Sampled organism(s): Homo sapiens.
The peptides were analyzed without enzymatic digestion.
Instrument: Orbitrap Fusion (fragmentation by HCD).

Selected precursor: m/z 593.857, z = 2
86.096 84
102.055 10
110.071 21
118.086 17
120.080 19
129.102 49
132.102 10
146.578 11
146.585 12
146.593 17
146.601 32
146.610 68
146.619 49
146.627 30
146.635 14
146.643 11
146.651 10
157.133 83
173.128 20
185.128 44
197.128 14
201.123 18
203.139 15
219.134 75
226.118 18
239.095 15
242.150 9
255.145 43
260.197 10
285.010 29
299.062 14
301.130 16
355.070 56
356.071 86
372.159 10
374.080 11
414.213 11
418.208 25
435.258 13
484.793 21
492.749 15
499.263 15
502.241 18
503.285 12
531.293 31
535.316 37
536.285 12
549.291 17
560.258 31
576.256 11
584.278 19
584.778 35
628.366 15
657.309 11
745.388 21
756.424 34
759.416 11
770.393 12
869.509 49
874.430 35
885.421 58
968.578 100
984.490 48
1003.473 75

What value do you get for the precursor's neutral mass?
1185.699 Da [(m/z − 1.00728) × 2].

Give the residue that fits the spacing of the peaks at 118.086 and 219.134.
Between the peaks lies a gap of 101.048, matching threonine (T), for which the residue mass is 101.048.

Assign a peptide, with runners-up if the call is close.
KVAESLQLVTV [99%]

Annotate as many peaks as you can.
ion	m/z
y(1)	118.086
y(2)	219.134
b(6)	628.366
b(7)	756.424
b(8)	869.509
b(8)++	435.258
b(9)	968.578
b(9)++	484.793
b(10)++	535.316
y(2)-H2O	201.123
immonium L/I	86.096
immonium E	102.055

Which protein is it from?
UDP-N-acetylglucosamine--dolichyl-phosphate N-acetylglucosaminephosphotransferase (DPAGT1, Q9H3H5), residues 335 to 345.